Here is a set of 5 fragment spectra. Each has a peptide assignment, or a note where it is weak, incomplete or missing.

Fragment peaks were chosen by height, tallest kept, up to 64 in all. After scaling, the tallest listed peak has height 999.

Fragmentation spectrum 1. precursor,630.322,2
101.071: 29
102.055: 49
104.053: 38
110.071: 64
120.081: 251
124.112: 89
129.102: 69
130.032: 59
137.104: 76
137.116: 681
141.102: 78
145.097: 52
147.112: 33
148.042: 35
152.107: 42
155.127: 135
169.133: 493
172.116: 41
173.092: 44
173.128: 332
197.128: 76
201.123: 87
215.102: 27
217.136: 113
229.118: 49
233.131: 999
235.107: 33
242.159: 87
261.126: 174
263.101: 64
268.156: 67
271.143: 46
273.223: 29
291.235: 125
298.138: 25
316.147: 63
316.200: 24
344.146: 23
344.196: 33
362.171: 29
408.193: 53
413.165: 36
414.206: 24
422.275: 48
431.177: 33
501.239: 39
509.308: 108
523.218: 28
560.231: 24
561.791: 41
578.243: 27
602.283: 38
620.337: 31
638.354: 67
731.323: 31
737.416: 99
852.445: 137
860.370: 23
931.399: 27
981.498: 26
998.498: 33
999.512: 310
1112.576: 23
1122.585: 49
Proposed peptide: M[Oxidation]IFDVESMK[Label:13C(6)15N(2)]K[Label:13C(6)15N(2)] (confident, 99%)
Modified residues: oxidation on M1, a heavy SILAC label on K9 and a heavy SILAC label on K10
Elemental formula: C42[13C]12H90N8[15N]4O17S2
Backbone bonds with an ion: 8 of 9
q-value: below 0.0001
Protein: Poly [ADP-ribose] polymerase 1 (PARP1, P09874)
Fragment matches: y1 +K[Label:13C(6)15N(2)] at 155.127, y2 +K[Label:13C(6)15N(2)] at 291.235, y3 +M at 422.275, y4 +S at 509.308, y5 +E at 638.354, y6 +V at 737.416, y7 +D at 852.445, y8 +F at 999.512, b2 +M[Oxidation]I at 261.126, b3 +F at 408.193, b4 +D at 523.218, y1-H2O at 137.116, y2-H2O at 273.223, y5-H2O at 620.337, y8-H2O at 981.498, b2-CH4SO at 197.128, b3-CH4SO at 344.196, a2 at 233.131, internal VE-CO at 201.123, internal DV at 215.102, internal VE at 229.118, internal FD-CO at 235.107, internal FD at 263.101, internal MK[Label:13C(6)15N(2)] at 268.156, internal VES-H2O at 298.138, internal VES at 316.147, internal DVE at 344.146, internal FDV at 362.171, internal DVES at 431.177, imm(E) at 102.055, imm(M) at 104.053, imm(F) at 120.081

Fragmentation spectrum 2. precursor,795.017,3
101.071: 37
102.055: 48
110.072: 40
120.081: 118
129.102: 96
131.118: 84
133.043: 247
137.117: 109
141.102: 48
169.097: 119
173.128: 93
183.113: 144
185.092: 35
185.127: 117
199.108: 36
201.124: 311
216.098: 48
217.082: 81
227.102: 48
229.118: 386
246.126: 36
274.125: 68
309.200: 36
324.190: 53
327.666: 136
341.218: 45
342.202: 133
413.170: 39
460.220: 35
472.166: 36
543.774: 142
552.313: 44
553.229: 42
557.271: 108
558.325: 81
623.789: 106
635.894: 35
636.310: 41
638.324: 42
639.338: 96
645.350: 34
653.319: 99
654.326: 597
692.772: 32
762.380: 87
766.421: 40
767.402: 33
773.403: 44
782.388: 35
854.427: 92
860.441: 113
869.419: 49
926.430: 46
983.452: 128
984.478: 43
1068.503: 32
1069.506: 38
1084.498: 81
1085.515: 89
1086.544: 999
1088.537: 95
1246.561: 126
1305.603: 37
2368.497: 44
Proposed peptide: SEDGTPAEDGTPAATGGSQPPSMGR[Label:13C(6)15N(4)] (probable, 90%)
Modified residues: a heavy SILAC label on R25
Elemental formula: C88[13C]6H149N25[15N]4O41S
Backbone bonds with an ion: 10 of 24
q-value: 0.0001
Protein: Myb-binding protein 1A (MYBBP1A, Q9BQG0)
Fragment matches: y1 +R[Label:13C(6)15N(4)] at 185.127, y4 +SMG at 460.220, y5 +P at 557.271, y6 +P at 654.326, y6^2 at 327.666, y7 +Q at 782.388, y8 +S at 869.419, y9 +G at 926.430, y10 +G at 983.452, y11 +T at 1084.498, b2 +SE at 217.082, y6-H2O at 636.310, y14-H2O at 1305.603, y14-H2O^2 at 653.319, b5-H2O at 472.166, internal TGG at 216.098, imm(Q) at 101.071, imm(E) at 102.055

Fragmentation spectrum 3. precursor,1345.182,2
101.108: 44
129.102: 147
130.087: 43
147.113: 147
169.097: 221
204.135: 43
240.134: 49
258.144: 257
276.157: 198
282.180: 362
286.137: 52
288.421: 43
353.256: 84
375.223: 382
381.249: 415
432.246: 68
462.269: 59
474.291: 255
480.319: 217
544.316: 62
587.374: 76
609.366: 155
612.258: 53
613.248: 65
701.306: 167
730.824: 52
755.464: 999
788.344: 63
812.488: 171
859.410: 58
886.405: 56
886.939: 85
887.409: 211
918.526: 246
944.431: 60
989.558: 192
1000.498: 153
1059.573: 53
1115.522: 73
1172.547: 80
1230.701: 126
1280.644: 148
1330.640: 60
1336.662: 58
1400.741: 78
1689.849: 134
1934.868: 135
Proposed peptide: KEEENASVIDSAE[Carbamidomethyl]LQAYPALVVEK (possible, 45%); or KEEENASVID[Carbamidomethyl]SAELQAYPALVVEK (unlikely, 25%); or none of these (unlikely, 30%)
Positional isomers that this scan does not fully resolve.
Fragment matches under the best match: y1 +K at 147.113, y2 +E at 276.157, y3 +V at 375.223, y4 +V at 474.291, y5 +L at 587.374, y7 +PA at 755.464, y8 +Y at 918.526, y9 +A at 989.558, y11 +LQ at 1230.701, y15 at 1689.849, b2 +KE at 258.144, b6 at 701.306, b7 +S at 788.344, b8 +V at 887.409, b9 +I at 1000.498, b10 +D at 1115.522, b16^2 at 886.405, b17 +Y at 1934.868, y1-H2O at 129.102, y1-NH3 at 130.087, b2-H2O at 240.134, b5-H2O at 612.258, b5-NH3 at 613.248, a1 at 101.108, a8 at 859.410, parent-NH3^2 at 1336.662, internal PA at 169.097, internal PAL at 282.180, internal PALV at 381.249, internal PALVV at 480.319

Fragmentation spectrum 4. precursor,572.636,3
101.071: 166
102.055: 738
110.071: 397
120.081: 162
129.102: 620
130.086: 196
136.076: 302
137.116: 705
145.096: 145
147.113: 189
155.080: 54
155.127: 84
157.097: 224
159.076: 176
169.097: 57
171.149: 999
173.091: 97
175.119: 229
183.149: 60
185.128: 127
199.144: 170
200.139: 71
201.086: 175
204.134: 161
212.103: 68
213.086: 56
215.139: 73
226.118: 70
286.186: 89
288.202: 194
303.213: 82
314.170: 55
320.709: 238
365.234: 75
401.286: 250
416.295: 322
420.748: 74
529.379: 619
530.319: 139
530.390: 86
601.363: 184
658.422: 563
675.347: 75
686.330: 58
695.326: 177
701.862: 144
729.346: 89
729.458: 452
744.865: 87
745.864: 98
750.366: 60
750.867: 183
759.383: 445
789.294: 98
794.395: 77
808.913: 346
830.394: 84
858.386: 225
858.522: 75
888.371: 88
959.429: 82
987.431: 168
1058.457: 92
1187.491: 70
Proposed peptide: VVDRD[Carbamidomethyl]SEEAEIIRK (likely, 65%); or VVDRDSE[Carbamidomethyl]EAEIIRK (unlikely, 5%); or none of these (unlikely, 30%)
Positional isomers that this scan does not fully resolve.
Fragment matches under the best match: y1 +K at 147.113, y2 +R at 303.213, y3 +I at 416.295, y4 +I at 529.379, y5 +E at 658.422, y6 +A at 729.458, y6^2 at 365.234, y11^2 at 701.862, y12^2 +D at 759.383, y13^2 +V at 808.913, b2 +VV at 199.144, b3 +D at 314.170, b6 +RD[Carbamidomethyl]S at 729.346, b7 +E at 858.386, b8 +E at 987.431, b9 +A at 1058.457, y1-H2O at 129.102, y1-NH3 at 130.086, y2-NH3 at 286.186, y3-NH3^2 at 200.139, y5-H2O^2 at 320.709, y7-H2O^2 at 420.748, y12-H2O^2 at 750.366, y12-NH3^2 at 750.867, a2 at 171.149, a7 at 830.394, internal EA-CO at 173.091, internal EA at 201.086, imm(E) at 102.055

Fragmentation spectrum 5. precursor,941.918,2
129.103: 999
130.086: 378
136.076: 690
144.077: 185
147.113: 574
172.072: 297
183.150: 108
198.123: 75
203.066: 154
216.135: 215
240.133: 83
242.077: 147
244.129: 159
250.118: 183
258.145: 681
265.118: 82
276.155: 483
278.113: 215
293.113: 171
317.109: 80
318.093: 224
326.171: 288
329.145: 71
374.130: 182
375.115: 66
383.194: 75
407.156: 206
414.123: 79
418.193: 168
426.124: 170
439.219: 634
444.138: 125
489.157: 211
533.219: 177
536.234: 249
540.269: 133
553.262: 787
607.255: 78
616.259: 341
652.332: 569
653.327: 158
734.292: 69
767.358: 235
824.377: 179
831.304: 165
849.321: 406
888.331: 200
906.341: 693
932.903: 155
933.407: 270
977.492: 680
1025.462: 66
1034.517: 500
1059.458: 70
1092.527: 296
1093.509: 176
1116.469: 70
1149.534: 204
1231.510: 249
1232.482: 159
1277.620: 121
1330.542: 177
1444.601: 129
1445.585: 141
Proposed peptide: GGSDDSSKDPID[Carbamidomethyl]VNYEK (unlikely, 30%); or GGSDDSSKD[Carbamidomethyl]PIDVNYEK (unlikely, 25%); or [Carbamidomethyl]-GGSDDSSKDPIDVNYEK (unlikely, 15%); or none of these (unlikely, 30%)
Positional isomers that this scan does not fully resolve.
Fragment matches under the best match: y1 +K at 147.113, y2 +E at 276.155, y3 +Y at 439.219, y4 +N at 553.262, y5 +V at 652.332, y6 +D[Carbamidomethyl] at 824.377, y8 +PI at 1034.517, y9 +D at 1149.534, b4 at 317.109, b8 at 734.292, b9 +D at 849.321, b11 +PI at 1059.458, b12 +D[Carbamidomethyl] at 1231.510, b12^2 at 616.259, b14 +VN at 1444.601, y1-H2O at 129.103, y1-NH3 at 130.086, y2-H2O at 258.145, y4-NH3 at 536.234, b5-H2O at 414.123, b9-H2O at 831.304, b12-H2O^2 at 607.255, parent-H2O^2 at 932.903, parent-NH3^2 at 933.407, internal SK-H2O at 198.123, internal SD at 203.066, internal SK at 216.135, internal KD at 244.129, internal NY-CO at 250.118, internal YE-CO at 265.118, internal NY at 278.113, internal YE at 293.113, internal SDD at 318.093, internal DPI at 326.171, internal GSDD at 375.115, internal PID[Carbamidomethyl] at 383.194, internal NYE at 407.156, internal DSSK at 418.193, imm(Y) at 136.076

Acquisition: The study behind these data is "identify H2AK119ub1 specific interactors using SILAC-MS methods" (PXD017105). Biological source: Homo sapiens. Conditions of this sample: strain: HEK293T; material: nuclear extract pull-down; extract: mononucleosome pull-down, in-gel digest; bait: H2AK119ub1 mononucleosome and unmodified H2A mononucleosome mixed. Digestion of the proteins employed trypsin. Instrument and fragmentation method: Q Exactive, HCD.